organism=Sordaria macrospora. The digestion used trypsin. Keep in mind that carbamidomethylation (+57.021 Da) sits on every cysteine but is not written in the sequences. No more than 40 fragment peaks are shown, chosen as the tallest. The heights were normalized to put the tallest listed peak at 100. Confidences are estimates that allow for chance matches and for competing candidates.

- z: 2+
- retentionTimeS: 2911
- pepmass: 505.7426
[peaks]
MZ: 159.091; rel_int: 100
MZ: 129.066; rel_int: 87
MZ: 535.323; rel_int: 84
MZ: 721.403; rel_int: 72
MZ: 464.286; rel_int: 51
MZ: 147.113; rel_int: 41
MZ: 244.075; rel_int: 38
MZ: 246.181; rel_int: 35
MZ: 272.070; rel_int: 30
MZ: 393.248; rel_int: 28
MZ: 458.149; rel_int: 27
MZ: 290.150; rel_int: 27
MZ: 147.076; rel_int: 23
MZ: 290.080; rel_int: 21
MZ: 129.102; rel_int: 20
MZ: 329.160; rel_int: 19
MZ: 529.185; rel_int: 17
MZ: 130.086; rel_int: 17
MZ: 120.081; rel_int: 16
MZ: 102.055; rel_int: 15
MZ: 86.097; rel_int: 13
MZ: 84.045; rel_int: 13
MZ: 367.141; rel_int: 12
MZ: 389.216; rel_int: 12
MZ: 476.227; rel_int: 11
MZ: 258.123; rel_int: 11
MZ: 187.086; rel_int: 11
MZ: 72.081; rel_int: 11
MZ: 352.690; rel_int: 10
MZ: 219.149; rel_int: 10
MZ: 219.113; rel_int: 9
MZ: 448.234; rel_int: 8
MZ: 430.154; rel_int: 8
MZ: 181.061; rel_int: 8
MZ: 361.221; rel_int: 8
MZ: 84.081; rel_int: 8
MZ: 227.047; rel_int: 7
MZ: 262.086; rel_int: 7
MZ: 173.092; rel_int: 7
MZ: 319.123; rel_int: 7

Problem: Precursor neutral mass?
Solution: Subtract 1.00728 from the m/z and multiply the result by 2: 1009.471 Da.

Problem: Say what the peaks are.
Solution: 147.11 y1 | 246.18 y2 | 393.25 y3 | 464.29 y4 | 535.32 y5 | 721.40 y6 | 290.08 b2 | 129.10 y1-H2O | 130.09 y1-NH3 | 352.69 y6-NH3^2+ | 272.07 b2-H2O | 458.15 b3-H2O | 529.19 b4-H2O | 102.06 a1 | 262.09 a2 | 219.11 int(AF) | 258.12 int(WA) | 290.15 int(AAF) | 329.16 int(WAA) | 389.22 int(AAFV) | 476.23 int(WAAF) | 72.08 imm(V) | 84.05 imm(E-H2O) | 84.08 imm(K-NH3) | 120.08 imm(F) | 159.09 imm(W)

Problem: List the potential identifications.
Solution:
1. ECWAAFVK (99%)

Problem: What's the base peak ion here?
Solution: The peak at m/z 159.091 belongs to imm(W), i.e. the immonium ion of tryptophan.

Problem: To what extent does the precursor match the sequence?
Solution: Calculation gives m/z 505.7418, hence an error of +1.5 ppm.

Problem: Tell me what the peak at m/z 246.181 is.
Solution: The annotation at m/z 246.181 is y2, which stands for the last 2 residues (VK), charge 1+.

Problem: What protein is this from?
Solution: Tyrosine specific protein phosphatases domain-containing protein (SMACR_02700, A0A8S9A808), residues 258 to 265.